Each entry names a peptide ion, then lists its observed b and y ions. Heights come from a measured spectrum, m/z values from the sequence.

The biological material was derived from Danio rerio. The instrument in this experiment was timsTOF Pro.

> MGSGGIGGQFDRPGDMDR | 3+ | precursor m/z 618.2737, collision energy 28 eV
276.101 38 b3
333.123 18 b4
390.144 21 b5
421.186 68 y3
423.698 46 y7++
481.211 28 y8++
503.228 37 b6
554.746 63 y9++
560.250 32 b7
593.235 11 y5
617.271 46 b8
618.775 32 y10++
630.793 24 b13++
647.286 39 y11++
675.796 100 y12++
690.288 6 y6
732.338 8 y13++
745.330 12 b9
760.849 56 y14++
789.360 27 y15++
832.876 15 y16++
846.389 9 y7
861.387 47 y17++

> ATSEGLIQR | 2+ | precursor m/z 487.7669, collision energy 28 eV
303.178 100 y2
389.167 24 b4
416.262 61 y3
529.346 55 y4
586.367 73 y5
672.356 11 b7
715.410 56 y6
802.442 9 y7
903.489 41 y8

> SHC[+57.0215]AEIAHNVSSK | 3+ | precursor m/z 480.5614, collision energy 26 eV
225.098 12 b2
234.145 13 y2
293.108 18 b5++
321.177 22 y3
336.177 69 y6++
371.696 9 y7++
385.129 59 b3
420.245 23 y4
428.238 19 y8++
453.698 36 b8++
456.166 19 b4
492.759 17 y9++
510.719 35 b9++
528.278 16 y10++
534.288 100 y5
560.254 52 b10++
585.209 75 b5
603.770 32 b11++
608.293 74 y11++
647.286 8 b12++
671.347 59 y6
676.822 12 y12++
698.293 38 b6
742.384 21 y7
769.330 7 b7
855.468 11 y8
906.389 3 b8
984.511 11 y9
1055.548 9 y10

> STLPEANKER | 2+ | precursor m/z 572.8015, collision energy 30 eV
432.257 10 y3
546.299 21 y4
617.337 27 y5
746.379 23 y6
843.432 100 y7
956.516 11 y8

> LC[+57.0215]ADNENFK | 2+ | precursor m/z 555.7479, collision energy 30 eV
274.122 32 b2
294.181 71 y2
408.224 42 y3
460.186 100 b4
574.229 76 b5
651.310 34 y5
766.337 15 y6
837.374 61 y7
997.404 78 y8

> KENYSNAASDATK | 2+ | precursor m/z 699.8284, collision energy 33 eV
248.160 71 y2
319.198 42 y3
372.188 70 b3
434.225 63 y4
521.257 26 y5
535.251 26 b4
592.294 13 y6
622.283 100 b5
663.331 33 y7
736.326 55 b6
777.374 13 y8
807.363 25 b7
864.406 57 y9
878.400 49 b8
965.432 34 b9
1027.469 75 y10
1080.459 55 b10
1141.512 28 y11
1270.555 13 y12

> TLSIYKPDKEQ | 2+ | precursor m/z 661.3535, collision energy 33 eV
215.139 16 b2
276.119 19 y2
302.171 21 b3
404.214 18 y3
415.255 24 b4
519.241 11 y4
578.318 5 b5
616.294 100 y5
706.413 11 b6
744.389 15 y6
907.452 31 y7
1020.536 10 y8
1046.588 9 b9
1107.568 14 y9
1175.631 14 b10
1220.652 11 y10

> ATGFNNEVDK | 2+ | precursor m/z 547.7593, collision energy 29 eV
262.140 78 y2
361.208 10 y3
377.182 36 b4
490.251 34 y4
604.294 49 y5
605.268 23 b6
718.337 40 y6
865.405 39 y7
922.427 100 y8
1023.474 18 y9

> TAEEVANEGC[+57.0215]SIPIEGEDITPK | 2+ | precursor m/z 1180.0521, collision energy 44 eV
345.213 38 y3
431.177 66 b4
530.246 52 b5
573.324 48 y5
601.283 100 b6
715.326 90 b7
759.388 40 y7
844.368 58 b8
1061.420 18 b10
1098.568 60 y10
1148.452 36 b11
1261.536 86 b12
1644.779 68 y15

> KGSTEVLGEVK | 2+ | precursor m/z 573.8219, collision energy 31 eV
246.181 91 y2
273.156 48 b3
374.203 23 b4
375.224 38 y3
432.245 100 y4
503.246 71 b5
545.329 48 y5
602.314 57 b6
644.398 21 y6
715.398 67 b7
772.420 41 b8
773.440 41 y7
874.488 9 y8
901.463 49 b9
961.520 56 y9
1000.531 50 b10
1018.542 39 y10

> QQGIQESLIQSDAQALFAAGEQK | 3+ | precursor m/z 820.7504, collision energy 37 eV
257.124 32 b2
275.171 31 y2
314.146 48 b3
375.693 36 y7++
404.214 25 y3
427.230 100 b4
432.235 11 y8++
461.235 18 y4
467.753 48 y9++
531.783 36 y10++
532.273 40 y5
555.289 37 b5
567.301 31 y11++
603.310 51 y6
668.331 25 y13++
684.331 24 b6
732.360 52 y14++
750.378 10 y7
771.363 9 b7
788.902 53 y15++
863.462 10 y8
884.447 64 b8
934.499 22 y9
997.531 31 b9
1062.558 18 y10
1125.590 19 b10
1133.595 18 y11
1248.622 9 y12
1335.654 24 y13
1463.713 45 y14